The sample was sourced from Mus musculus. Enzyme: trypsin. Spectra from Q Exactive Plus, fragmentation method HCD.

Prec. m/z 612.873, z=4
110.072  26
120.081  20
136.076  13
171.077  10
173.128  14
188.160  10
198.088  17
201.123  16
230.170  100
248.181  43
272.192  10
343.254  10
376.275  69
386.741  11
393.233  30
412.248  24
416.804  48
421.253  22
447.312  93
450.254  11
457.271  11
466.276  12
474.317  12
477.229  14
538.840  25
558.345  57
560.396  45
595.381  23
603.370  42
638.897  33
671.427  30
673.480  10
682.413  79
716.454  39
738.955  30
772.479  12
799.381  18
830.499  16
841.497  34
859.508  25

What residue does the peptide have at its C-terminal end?
The residue is lysine (K).

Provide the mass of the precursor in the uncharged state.
(m/z − 1.00728) × 4 = 2447.463 Da.

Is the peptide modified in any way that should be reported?
Yes, the peptide bears a TMT 6/10/11-plex tag on the N-terminus, a TMT 6/10/11-plex tag on K14 and a TMT 6/10/11-plex tag on K16.

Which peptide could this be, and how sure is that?
[TMT6plex]-LSQLTSLLSSIEDK[TMT6plex]VK[TMT6plex] [99%]

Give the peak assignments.
230.17 = cleaved tag | 682.41 = y8++ | 376.28 = y1 | 558.35 = b3 | 416.80 = y3++ | 841.50 = b6-H2O | 638.90 = y7++ | 671.43 = b4 | 738.96 = y9++ | 859.51 = b6 | 538.84 = y5++ | 595.38 = y6++ | 830.50 = y11-NH3++ | 201.12 = internal SL | 173.13 = internal SL-CO | 772.48 = b5 | 474.32 = y4++ | 343.25 = b1

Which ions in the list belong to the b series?
b1, b3, b4, b5 and b6.

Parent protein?
Phosphatidylinositol 3,4,5-trisphosphate 5-phosphatase 1 (Inpp5d, Q9ES52), residues 268 to 283.